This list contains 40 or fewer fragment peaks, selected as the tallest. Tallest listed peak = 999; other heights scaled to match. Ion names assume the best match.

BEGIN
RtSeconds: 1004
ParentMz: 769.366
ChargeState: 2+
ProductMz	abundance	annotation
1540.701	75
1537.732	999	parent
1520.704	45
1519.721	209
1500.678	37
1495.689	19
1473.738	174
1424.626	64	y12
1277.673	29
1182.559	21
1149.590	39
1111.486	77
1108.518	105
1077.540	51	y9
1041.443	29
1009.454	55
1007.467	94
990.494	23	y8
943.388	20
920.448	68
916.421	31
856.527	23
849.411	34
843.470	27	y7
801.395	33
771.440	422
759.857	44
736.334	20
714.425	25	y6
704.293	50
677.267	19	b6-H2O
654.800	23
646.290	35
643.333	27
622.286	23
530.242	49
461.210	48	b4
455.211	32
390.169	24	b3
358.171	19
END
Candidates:
* IM(+15.99)EASM(+15.99)ENAQLLR (90%)
Mods: oxidation on M2 and oxidation on M6
Elemental formula: C62H108N18O23S2
Explained intensity: 40%
Source protein: Glutamate decarboxylase (AM587_10012440, W2FUU6)
Taxon: Phytophthora nicotianae
Precursor neutral mass: 1536.717 Da

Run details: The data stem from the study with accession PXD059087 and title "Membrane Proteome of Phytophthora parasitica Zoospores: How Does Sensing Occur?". Source organism: Phytophthora nicotianae. Recorded for this sample: material: zoospore flagella membrane fraction; time: zoospore stage; medium: V8 liquid medium, then 2% water agar for 7 days, zoospores released in water; extract: membrane-enriched (Mem-PER), SDS-PAGE gel band in-gel tryptic digest. Digestion: trypsin. Instrument used: timsTOF Pro.